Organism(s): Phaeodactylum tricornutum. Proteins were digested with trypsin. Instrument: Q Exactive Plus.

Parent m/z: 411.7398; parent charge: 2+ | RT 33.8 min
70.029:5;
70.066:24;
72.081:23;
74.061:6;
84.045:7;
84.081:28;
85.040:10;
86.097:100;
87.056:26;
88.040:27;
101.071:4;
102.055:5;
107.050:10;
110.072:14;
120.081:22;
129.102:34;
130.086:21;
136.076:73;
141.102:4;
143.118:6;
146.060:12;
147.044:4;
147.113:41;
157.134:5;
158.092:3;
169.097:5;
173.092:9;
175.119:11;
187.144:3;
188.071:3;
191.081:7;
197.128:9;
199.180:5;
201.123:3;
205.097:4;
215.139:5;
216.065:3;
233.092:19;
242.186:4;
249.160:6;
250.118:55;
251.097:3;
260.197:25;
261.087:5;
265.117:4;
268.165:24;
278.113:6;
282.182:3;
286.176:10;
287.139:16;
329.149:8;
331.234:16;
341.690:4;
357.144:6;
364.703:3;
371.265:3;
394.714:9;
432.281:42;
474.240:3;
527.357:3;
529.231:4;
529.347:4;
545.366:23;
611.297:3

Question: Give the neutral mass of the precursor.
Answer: Computed: 821.465 Da. Method: (m/z − 1.00728) × 2.

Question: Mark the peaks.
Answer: 74.061: T immonium, 84.081: K-NH3 immonium, 86.097: L/I immonium, 87.056: a1+, 129.102: y1-H2O+, 130.086: y1-NH3+, 136.076: Y immonium, 147.113: y1+, 173.092: internal TA, 187.144: internal LT-CO, 197.128: internal LT-H2O, 215.139: internal LT, 242.186: y2-H2O+, 250.118: a2+, 260.197: y2+, 261.087: b2-NH3+, 268.165: internal LTA-H2O, 278.113: b2+, 286.176: internal LTA, 331.234: y3+, 432.281: y4+, 527.357: y5-H2O+, 545.366: y5+

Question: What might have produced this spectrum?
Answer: NYLTALK
Match confidence: 99%